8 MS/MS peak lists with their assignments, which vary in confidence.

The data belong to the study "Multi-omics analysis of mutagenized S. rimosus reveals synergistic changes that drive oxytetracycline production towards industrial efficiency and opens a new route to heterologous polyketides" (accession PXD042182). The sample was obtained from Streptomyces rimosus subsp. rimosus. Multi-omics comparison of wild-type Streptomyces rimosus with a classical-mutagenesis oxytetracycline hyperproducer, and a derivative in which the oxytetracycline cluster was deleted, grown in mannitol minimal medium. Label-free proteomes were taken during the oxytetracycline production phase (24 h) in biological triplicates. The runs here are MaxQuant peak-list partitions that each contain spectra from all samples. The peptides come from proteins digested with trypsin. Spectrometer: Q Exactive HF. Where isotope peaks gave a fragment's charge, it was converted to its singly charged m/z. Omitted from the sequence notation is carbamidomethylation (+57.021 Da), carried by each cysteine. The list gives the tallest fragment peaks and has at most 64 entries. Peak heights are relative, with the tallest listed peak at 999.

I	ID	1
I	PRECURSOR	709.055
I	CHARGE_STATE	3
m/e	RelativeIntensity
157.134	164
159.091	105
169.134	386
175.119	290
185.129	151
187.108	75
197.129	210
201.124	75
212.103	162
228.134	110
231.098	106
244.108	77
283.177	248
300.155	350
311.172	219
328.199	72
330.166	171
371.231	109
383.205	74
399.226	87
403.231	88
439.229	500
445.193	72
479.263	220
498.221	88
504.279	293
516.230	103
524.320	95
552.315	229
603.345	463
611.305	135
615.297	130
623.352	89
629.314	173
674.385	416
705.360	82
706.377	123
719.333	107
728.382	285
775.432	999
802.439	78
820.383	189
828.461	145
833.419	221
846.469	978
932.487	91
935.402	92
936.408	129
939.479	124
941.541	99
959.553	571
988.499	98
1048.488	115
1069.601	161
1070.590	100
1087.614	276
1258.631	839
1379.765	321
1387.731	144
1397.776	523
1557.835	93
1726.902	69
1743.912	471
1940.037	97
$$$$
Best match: IADVTEVPGGVQLATAVTVER, 99%
Peak identities:
- y1, 175.12
- y3, 403.23
- y4, 504.28
- y5, 603.35
- y6, 674.39
- y7, 775.43
- y8, 846.47
- y9, 959.55
- y10, 1087.61
- y14, 1397.78
- b2, 185.13
- b3, 300.16
- b4, 399.23
- b6, 629.31
- b7, 728.38
- b10, 939.48
- y8-18, 828.46
- y9-18, 941.54
- y10-18, 1069.60
- y10-17, 1070.59
- y14-18, 1379.77
- b6-18, 611.31
- a2, 157.13
- a4, 371.23
- internal VP-28, 169.13
- internal VP, 197.13
- internal VT, 201.12
- internal PGG, 212.10
- internal VQ, 228.13
- internal TE, 231.10
- internal VPGG, 311.17
- internal VTE, 330.17
- internal PGGVQ, 439.23
- internal DVTE, 445.19
- internal PGGVQL, 552.32

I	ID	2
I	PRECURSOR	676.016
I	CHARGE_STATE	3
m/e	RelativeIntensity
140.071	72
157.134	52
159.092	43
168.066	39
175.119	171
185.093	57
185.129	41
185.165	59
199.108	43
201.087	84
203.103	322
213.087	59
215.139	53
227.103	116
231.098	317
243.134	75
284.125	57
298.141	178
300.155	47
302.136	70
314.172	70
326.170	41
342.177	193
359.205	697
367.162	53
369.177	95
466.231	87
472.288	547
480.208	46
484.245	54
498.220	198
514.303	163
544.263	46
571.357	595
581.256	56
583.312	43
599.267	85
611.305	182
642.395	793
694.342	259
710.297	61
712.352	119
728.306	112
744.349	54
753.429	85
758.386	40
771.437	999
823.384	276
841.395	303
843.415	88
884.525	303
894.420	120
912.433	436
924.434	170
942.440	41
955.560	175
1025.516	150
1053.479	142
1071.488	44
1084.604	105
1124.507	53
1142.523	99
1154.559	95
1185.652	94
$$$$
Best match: TEPEAAELTEAIEAVLPSR, 99%
Peak identities:
- y1, 175.12
- y3, 359.21
- y4, 472.29
- y5, 571.36
- y6, 642.40
- y7, 771.44
- y8, 884.53
- y9, 955.56
- y10, 1084.60
- y11, 1185.65
- b2, 231.10
- b6, 599.27
- b7, 728.31
- b8, 841.40
- b9, 942.44
- b10, 1071.49
- b11, 1142.52
- y3-17, 342.18
- y7-18, 753.43
- b2-18, 213.09
- b6-18, 581.26
- b7-18, 710.30
- b8-18, 823.38
- b9-18, 924.43
- b10-18, 1053.48
- b11-18, 1124.51
- a2, 203.10
- a3, 300.16
- internal AI-28, 157.13
- internal PS, 185.09
- internal AI, 185.13
- internal EP-28, 199.11
- internal EA, 201.09
- internal LT, 215.14
- internal EP, 227.10
- internal EL, 243.13
- internal TEA-18, 284.13
- internal PEA, 298.14
- internal TEA, 302.14
- internal AEL, 314.17
- internal PEAA, 369.18
- internal PEAAE, 498.22
- internal PEAAEL, 611.31

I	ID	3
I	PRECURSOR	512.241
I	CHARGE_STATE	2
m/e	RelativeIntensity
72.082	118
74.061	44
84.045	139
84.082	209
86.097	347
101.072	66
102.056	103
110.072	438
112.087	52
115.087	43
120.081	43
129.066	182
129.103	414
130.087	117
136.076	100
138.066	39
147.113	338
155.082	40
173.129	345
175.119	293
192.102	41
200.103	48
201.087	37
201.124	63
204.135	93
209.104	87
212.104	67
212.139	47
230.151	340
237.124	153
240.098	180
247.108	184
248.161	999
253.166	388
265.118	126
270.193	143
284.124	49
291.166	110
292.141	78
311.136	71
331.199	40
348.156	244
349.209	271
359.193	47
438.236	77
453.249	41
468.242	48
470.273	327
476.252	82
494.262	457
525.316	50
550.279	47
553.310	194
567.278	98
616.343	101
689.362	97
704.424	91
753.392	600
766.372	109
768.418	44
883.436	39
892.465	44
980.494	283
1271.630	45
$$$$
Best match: EQAQEFSGK, 90%
Peak identities:
- y1, 147.11
- y2, 204.14
- y3, 291.17
- y4, 438.24
- y5, 567.28
- y7, 766.37
- y1-18, 129.10
- y1-17, 130.09
- b2-18, 240.10
- b3-18, 311.14
- a1, 102.06
- imm. E-18, 84.05
- imm. K-17, 84.08
- imm. Q, 101.07
- imm. F, 120.08

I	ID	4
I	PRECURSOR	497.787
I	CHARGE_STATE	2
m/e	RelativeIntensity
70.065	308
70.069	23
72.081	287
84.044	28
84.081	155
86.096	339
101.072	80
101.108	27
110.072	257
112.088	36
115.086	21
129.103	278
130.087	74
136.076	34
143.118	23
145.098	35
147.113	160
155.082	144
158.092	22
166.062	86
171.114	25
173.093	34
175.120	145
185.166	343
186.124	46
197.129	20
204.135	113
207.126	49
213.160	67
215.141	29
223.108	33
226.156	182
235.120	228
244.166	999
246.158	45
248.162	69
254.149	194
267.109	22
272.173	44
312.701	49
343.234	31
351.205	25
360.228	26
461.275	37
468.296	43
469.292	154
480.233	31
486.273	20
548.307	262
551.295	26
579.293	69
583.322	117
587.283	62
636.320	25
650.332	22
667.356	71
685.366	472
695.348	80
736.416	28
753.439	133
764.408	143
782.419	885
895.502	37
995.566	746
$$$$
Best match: VLPHSTGVGK, 99%
Peak identities:
- y1, 147.11
- y2, 204.14
- y4, 360.23
- y5, 461.28
- y6, 548.31
- y7, 685.37
- y8, 782.42
- y9, 895.50
- b2, 213.16
- y1-18, 129.10
- y1-17, 130.09
- y2-18, 186.12
- y7-18, 667.36
- y8-18, 764.41
- a2, 185.17
- internal PH-28, 207.13
- internal PH, 235.12
- internal PHSTGV, 579.29
- imm. P, 70.07
- imm. V, 72.08
- imm. K-17, 84.08
- imm. L/I, 86.10
- imm. K, 101.11
- imm. H, 110.07

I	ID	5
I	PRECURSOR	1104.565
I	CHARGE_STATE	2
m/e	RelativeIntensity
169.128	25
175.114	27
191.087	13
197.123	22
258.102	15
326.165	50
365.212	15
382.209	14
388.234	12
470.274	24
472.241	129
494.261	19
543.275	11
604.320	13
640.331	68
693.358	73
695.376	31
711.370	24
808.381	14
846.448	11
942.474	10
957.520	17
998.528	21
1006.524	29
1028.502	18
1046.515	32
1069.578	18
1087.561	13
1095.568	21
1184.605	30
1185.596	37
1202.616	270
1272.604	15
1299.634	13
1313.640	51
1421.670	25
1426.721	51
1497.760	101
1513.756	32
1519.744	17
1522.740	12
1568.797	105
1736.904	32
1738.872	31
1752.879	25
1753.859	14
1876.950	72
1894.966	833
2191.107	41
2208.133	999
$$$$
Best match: VVYLVTGEHADEIAAPAPVEGA, 90%
Peak identities:
- y5, 472.24
- y6, 543.28
- y7, 640.33
- y8, 711.37
- b9, 998.53
- b10, 1069.58
- b11, 1184.61
- b12, 1313.64
- b13, 1426.72
- b14, 1497.76
- b15, 1568.80
- b17, 1736.90
- y8-18, 693.36
- y11-18, 1006.52
- prec-18^2, 1095.57
- prec, 2208.13
- internal PAPVE, 494.26

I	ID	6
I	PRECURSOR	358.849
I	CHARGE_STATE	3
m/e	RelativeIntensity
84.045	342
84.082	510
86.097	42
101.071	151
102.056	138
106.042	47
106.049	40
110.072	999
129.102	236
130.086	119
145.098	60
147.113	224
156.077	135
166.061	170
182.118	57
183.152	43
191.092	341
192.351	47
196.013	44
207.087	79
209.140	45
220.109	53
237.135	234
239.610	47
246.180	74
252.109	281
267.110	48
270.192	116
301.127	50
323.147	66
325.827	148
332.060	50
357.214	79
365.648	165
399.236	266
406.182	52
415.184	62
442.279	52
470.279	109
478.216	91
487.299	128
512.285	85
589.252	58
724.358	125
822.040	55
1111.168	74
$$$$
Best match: VHNPDHEVK, 99%
Peak identities:
- y1, 147.11
- y2, 246.18
- y4, 512.29
- y6, 724.36
- y8^3, 325.83
- b2, 237.14
- b7^2, 415.18
- y1-18, 129.10
- y1-17, 130.09
- y3-18, 357.21
- b7-18^2, 406.18
- a2, 209.14
- imm. E-18, 84.05
- imm. K-17, 84.08
- imm. E, 102.06
- imm. H, 110.07

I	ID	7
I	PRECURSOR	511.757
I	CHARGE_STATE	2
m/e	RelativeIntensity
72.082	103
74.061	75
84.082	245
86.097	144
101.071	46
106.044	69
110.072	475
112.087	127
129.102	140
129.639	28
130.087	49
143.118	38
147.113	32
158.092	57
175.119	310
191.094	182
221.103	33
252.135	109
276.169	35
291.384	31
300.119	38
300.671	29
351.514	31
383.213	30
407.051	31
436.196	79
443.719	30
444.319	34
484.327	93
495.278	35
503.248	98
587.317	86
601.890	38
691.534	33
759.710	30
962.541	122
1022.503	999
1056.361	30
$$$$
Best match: RTLTDTCR, 80%
Peak identities:
- y1, 175.12
- y3, 436.20
- b5, 587.32
- y1-17, 158.09
- prec-17^2, 503.25
- prec, 1022.50
- imm. T, 74.06
- imm. L/I, 86.10
- imm. R-17, 112.09

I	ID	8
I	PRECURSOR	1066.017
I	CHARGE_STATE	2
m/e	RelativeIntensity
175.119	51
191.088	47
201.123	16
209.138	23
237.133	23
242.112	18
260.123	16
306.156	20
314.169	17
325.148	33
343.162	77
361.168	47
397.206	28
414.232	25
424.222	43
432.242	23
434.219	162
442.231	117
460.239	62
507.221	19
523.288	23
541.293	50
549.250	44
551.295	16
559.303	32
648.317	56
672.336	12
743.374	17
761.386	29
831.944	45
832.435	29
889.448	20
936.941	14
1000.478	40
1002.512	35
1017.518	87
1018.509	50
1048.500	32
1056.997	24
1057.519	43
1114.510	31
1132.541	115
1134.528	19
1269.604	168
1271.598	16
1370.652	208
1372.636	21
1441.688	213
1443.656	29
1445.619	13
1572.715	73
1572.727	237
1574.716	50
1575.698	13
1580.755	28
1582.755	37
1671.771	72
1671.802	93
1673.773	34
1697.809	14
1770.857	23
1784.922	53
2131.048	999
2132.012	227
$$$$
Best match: TGTTVVMATHDQQIVDQMR, 99%
Peak identities:
- y1, 175.12
- y2, 306.16
- y3, 434.22
- y4, 549.25
- y5, 648.32
- y7, 889.45
- y8, 1017.52
- y9, 1132.54
- y10, 1269.60
- y12, 1441.69
- y13, 1572.73
- y14, 1671.80
- y15, 1770.86
- b3, 260.12
- b4, 361.17
- b5, 460.24
- b6, 559.30
- b8, 761.39
- b11, 1114.51
- b13, 1370.65
- b16, 1697.81
- y8-17, 1000.48
- b3-18, 242.11
- b4-18, 343.16
- b5-18, 442.23
- b6-18, 541.29
- b7-18, 672.34
- b8-18, 743.37
- a5, 432.24
- prec-18^2, 1057.00
- prec-17^2, 1057.52
- internal TV, 201.12